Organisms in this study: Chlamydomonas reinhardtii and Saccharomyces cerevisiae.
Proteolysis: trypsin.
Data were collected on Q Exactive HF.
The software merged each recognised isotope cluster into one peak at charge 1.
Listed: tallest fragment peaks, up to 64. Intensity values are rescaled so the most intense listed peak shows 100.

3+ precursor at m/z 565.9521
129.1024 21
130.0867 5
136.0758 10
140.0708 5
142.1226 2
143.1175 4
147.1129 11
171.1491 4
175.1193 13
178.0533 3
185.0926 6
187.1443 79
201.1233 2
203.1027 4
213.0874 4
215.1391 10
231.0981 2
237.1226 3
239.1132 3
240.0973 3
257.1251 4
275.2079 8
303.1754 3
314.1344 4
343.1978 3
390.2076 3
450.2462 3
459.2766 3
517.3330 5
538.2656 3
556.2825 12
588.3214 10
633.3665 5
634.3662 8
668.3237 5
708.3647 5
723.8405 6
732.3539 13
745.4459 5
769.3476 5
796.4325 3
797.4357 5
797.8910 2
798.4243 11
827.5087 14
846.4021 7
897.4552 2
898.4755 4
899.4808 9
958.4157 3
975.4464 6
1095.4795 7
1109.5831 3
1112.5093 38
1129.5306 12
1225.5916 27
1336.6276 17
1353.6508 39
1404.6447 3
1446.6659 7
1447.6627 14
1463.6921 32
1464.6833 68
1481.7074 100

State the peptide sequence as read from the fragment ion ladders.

For the precursor at m/z 565.9521 in charge state 3+, the neutral mass is 1694.834 Da.

y series read C-terminus first; origin at water plus a proton (19.018):
y1 175.1193: +156.1015 = R
y2 303.1754: +128.0561 = Q
y3 459.2766: +156.1012 = R
y4 588.3214: +129.0448 = E
y6 846.4021: +258.0807 = maybe E + E
y7 975.4464: +129.0443 = E
y8 1112.5093: +137.0629 = H
y9 1225.5916: +113.0823 = L/I
y10 1353.6508: +128.0592 = Q
y11 1481.7074: +128.0566 = Q
From the final y ion to the whole peptide (MH+): 214.13 = a gap, perhaps L/I + T

b ions in order from the N-terminus, measured from a proton (1.007):
b2 215.1391: +214.1318 = a gap, perhaps L/I + T
b3 343.1978: +128.0587 = Q

Putting the steps together: [214.1318]QQLHE[258.0807]ERQR. This is not a full sequence. I and L are not distinguished.

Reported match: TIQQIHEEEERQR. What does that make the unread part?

214.1318 = TI (calculated 214.132)
258.0807 = EE (calculated 258.085)
Calculated mass 1694.834 Da; observed 1694.834 Da.

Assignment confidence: 0.99
Matched peaks:
y1	175.12
a2	187.14
b2	215.14
QQ internal	257.13
y2	303.18
b3	343.20
y3	459.28
y4	588.32
y10-H2O++	668.32
y11-H2O++	732.35
y12++	797.89
y6	846.40
y7-NH3	958.42
y7	975.45
y8-NH3	1095.48
y8	1112.51
y9	1225.59
y10-NH3	1336.63
y10	1353.65
y11-H2O	1463.69
y11-NH3	1464.68
y11	1481.71